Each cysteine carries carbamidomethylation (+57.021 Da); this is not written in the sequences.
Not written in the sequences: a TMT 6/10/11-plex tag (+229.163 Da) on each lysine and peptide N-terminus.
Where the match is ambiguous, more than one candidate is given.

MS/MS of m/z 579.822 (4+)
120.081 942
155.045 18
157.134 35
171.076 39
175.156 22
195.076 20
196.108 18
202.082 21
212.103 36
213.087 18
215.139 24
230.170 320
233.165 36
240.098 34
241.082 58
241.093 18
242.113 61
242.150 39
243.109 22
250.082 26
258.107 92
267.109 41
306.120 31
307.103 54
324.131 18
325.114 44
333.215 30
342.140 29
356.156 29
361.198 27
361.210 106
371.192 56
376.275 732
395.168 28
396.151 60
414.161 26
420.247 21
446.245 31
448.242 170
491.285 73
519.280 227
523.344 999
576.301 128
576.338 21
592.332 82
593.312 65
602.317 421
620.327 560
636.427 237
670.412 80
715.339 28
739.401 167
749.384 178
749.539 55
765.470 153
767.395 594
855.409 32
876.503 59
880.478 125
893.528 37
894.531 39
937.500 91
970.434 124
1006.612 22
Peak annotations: 523.344: y2, 120.081: imm(F), 376.275: y1, 767.395: b5, 620.327: b4, 602.317: b4-H2O, 230.170: whole tag, 636.427: y3, 519.280: b3, 749.384: b5-H2O, 448.242: b2, 739.401: a5, 765.470: y4, 880.478: b6, 361.210: b1, 258.107: internal-QE, 937.500: b7, 592.332: a4, 491.285: a3, 876.503: y5-NH3, 371.192: internal-IQE, 894.531: y5 isotope, 242.150: internal-IQ, 893.528: y5, 240.098: internal-QE-H2O, 333.215: a1, 1006.612: y6, 202.082: internal-NS, 420.247: a2
Ranking:
  MSATFIGNSTAIQELFK (0.85)
Mods: only the fixed ones | Calculated monoisotopic mass: 2315.2601 Da | Bonds covered: 13 of 16 | Observed mass: 2315.259 Da

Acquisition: Experimental condition: organism: Eulimnogammarus verrucosus; material: whole body; setting: lake littoral, field collected. The sample was digested using trypsin. MS instrument: Q Exactive HF. Charge deconvolution was applied to those fragments whose charge was readable.